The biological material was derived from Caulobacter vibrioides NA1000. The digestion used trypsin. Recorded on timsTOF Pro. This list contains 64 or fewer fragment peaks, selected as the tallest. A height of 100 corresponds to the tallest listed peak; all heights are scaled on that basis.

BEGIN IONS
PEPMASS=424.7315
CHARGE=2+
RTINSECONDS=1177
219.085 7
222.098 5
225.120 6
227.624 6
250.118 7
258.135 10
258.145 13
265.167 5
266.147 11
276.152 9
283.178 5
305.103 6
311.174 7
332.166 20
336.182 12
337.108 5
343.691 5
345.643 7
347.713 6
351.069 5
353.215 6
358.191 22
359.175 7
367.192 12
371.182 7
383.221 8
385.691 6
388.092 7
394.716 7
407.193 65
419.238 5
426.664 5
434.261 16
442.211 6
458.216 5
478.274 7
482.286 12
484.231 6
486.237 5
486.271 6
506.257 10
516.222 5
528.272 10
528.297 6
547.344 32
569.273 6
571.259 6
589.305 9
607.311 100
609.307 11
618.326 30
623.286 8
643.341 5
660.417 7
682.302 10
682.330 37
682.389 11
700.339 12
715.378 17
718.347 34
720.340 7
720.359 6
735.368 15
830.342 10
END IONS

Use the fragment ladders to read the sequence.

Precursor m/z = 424.7315, charge = 2+, neutral mass = 847.448 Da.

For the y series, read from the C-terminus and start from water plus a proton (19.018):
y2 276.152: +257.134 = possibly A + W, or E + K, or R + T (order not shown)
y3 407.193: +131.041 = M
y4 506.257: +99.064 = V
y5 607.311: +101.054 = T
y6 735.368: +128.057 = Q
Beyond the last y ion, up to the whole peptide (MH+): 113.09 = L/I

These singly charged ions give only part of the sequence: LQTVM<gap 257.134>. Mass does not tell L from I, so L stands for either.

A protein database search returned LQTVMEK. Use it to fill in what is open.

EK accounts for the 257.134 gap (calc. 257.138).
Whole peptide: calculated 847.447 Da, measured 847.448.

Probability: 99%
Matched peaks:
* 225.120 = b2-17
* 258.145 = y2-18
* 276.152 = y2
* 359.175 = y6-18(2+)
* 407.193 = y3
* 506.257 = y4
* 589.305 = y5-18
* 607.311 = y5
* 718.347 = y6-17
* 735.368 = y6